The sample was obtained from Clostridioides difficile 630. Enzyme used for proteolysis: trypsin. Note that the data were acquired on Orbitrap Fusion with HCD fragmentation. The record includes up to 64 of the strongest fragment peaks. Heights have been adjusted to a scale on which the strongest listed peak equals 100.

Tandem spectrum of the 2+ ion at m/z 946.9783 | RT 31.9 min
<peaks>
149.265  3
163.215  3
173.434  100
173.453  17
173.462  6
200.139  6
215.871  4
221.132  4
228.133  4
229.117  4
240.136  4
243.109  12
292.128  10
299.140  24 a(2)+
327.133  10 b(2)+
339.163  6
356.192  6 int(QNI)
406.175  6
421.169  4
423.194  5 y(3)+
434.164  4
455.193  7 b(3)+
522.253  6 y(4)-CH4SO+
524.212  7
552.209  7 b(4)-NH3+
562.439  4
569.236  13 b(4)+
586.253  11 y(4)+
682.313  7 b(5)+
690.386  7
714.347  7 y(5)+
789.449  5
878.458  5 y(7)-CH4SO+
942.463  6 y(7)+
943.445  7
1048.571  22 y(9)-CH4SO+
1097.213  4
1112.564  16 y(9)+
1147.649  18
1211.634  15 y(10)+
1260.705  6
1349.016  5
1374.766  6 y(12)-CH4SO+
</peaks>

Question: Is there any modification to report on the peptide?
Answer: Yes, modified as follows: oxidation on M13.

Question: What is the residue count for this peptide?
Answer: Number of residues: 15.

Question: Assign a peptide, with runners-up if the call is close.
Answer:
1. YYQNIVGIVEKYM(ox)EK	99%

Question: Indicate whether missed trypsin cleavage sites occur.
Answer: 1; cleavage was missed after K11.